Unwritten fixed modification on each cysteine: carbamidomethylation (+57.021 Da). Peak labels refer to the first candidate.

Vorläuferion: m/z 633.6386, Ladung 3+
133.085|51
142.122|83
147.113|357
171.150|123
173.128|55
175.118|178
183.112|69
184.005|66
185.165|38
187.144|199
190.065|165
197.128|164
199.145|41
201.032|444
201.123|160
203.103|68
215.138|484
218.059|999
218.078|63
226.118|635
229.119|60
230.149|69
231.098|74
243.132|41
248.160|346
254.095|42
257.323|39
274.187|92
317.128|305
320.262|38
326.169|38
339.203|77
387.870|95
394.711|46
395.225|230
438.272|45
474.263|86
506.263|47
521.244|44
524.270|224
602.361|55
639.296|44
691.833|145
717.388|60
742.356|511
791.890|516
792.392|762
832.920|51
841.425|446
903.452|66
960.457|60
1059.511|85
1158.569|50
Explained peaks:
y1: 147.113
y2: 248.160
y3: 395.225
y4: 524.270
y5: 639.296
y11²⁺: 691.833
y12²⁺: 742.356
y13²⁺: 791.890
y14²⁺: 841.425
b2: 218.059
b3: 317.128
y2-H2O: 230.149
y4-H2O: 506.263
a2: 190.065
internal VV-CO: 171.150
internal VT-CO: 173.128
internal VT-H2O: 183.112
internal TL-CO: 187.144
internal TL-H2O: 197.128
internal VV: 199.145
internal VT: 201.123
internal TL: 215.138
internal VE: 229.119
y13²⁺ 13C: 792.392
Proposed peptide: GCVVTLVERMDDEFTK - 0.99
Error: +1.4 ppm
Explained intensity: 70%
Backbone bonds with an ion: 9 of 15
Protein match: Eukaryotic translation initiation factor 3 subunit C (TRIADDRAFT_57236, B3RYW2)

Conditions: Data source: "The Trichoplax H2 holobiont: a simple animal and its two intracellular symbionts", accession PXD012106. Biological source: Trichoplax sp. H2. The sample: material: whole animals. Digestion protease: trypsin. Fragmentation was carried out by HCD, with Q Exactive as the instrument.